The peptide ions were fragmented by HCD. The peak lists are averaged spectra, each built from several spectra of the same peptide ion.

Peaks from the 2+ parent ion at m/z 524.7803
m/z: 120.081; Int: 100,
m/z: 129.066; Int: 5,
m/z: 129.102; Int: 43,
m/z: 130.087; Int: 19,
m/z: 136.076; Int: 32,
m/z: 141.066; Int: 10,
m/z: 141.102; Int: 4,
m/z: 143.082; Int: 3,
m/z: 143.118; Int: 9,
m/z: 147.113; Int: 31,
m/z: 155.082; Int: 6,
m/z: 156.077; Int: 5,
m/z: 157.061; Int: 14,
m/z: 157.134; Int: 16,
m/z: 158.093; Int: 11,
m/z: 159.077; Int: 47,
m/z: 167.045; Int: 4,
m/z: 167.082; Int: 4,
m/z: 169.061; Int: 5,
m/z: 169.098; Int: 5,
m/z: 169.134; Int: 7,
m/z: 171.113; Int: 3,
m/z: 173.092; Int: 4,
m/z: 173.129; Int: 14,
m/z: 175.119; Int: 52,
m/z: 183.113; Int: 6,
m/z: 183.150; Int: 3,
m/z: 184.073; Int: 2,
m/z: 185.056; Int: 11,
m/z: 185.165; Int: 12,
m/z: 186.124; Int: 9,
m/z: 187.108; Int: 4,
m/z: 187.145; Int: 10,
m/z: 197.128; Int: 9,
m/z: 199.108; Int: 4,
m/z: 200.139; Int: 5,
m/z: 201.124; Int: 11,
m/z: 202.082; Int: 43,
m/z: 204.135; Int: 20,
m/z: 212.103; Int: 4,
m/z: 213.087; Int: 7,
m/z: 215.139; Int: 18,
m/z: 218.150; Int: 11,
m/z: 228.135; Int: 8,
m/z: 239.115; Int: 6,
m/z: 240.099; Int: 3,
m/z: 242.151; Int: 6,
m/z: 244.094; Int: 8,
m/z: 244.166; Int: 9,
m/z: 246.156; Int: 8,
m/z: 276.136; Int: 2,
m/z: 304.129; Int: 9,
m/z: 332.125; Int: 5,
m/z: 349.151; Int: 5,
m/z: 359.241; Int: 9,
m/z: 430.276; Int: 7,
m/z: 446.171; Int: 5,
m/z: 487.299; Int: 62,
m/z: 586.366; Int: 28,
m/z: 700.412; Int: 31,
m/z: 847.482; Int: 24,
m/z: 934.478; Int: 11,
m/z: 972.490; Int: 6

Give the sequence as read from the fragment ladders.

The precursor's neutral mass is 1047.546 Da, given m/z 524.7803 and charge 2+.

y ladder as read from the C-terminus, with water plus a proton (19.018) as the base:
y1 175.119: +156.101 = R
y2 246.156: +71.037 = A
y3 359.241: +113.085 = L/I
y4 430.276: +71.035 = A
y5 487.299: +57.023 = G
y6 586.366: +99.067 = V
y7 700.412: +114.046 = N
y8 847.482: +147.070 = F
From the final y ion to the whole peptide (MH+): 201.07 = a gap that fits N + S (order open)

b-ion ladder, read starting at the N-terminus, from a single proton (1.007):
b2 202.082: +201.075 = a gap that fits N + S (order open)
b3 349.151: +147.069 = F

These steps get as far as [gap 201.075]FNVGALAR, leaving the gaps open. L is written for L/I.

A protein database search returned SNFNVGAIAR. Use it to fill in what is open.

Gap 201.075 -> SN (201.075)
Whole peptide: calculated 1047.546 Da, measured 1047.546.

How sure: 0.99
Ions assigned: 120.08 -> F immonium | 129.07 -> internal GA | 158.09 -> y1-NH3 | 175.12 -> y1 | 184.07 -> b2-H2O | 185.06 -> b2-NH3 | 202.08 -> b2 | 228.14 -> internal VGA | 242.15 -> internal GAI | 246.16 -> y2 | 332.13 -> b3-NH3 | 349.15 -> b3 | 359.24 -> y3 | 430.28 -> y4 | 446.17 -> b4-NH3 | 487.30 -> y5 | 586.37 -> y6 | 700.41 -> y7 | 847.48 -> y8